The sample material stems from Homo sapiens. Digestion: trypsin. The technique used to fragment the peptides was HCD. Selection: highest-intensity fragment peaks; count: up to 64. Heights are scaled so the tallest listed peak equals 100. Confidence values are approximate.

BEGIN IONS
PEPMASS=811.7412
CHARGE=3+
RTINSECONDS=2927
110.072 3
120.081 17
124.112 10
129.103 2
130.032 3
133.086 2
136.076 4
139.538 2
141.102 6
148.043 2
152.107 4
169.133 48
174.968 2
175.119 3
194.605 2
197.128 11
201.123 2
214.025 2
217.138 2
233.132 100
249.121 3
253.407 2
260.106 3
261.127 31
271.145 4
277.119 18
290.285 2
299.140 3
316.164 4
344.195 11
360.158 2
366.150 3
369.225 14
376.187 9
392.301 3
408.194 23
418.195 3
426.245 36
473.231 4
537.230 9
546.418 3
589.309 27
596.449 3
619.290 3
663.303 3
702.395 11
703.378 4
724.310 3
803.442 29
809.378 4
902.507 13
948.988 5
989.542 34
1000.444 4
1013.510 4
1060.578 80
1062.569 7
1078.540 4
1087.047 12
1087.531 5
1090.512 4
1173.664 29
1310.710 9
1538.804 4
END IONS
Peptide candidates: {"M(+15.99)IFEVMQNNHIASVTLYGPPR": 0.99}
Mods: oxidation on M1; Explained intensity: 78%; Residues whose order the peaks leave open: M1-I2, V5-Q7
Matched peaks:
175.119 y1 +R
369.225 y3 +PP
426.245 y4 +G
589.309 y5 +Y
702.395 y6 +L
803.442 y7 +T
902.507 y8 +V
989.542 y9 +S
1060.578 y10 +A
1173.664 y11 +I
1310.710 y12 +H
1538.804 y14 +NN
948.988 y17^2 +VMQ
1013.510 y18^2 +E
1087.047 y19^2 +F
261.127 b2 +M(+15.99)I
408.194 b3 +F
537.230 b4 +E
1078.540 y19-NH3^2
197.128 b2-CH4SO
344.195 b3-CH4SO
233.132 a2
201.123 internal VT
249.121 internal FE-CO
260.106 internal MQ
277.119 internal FE
360.158 internal EVM
366.150 internal NNH
376.187 internal FEV
110.072 immonium H
120.081 immonium F
136.076 immonium Y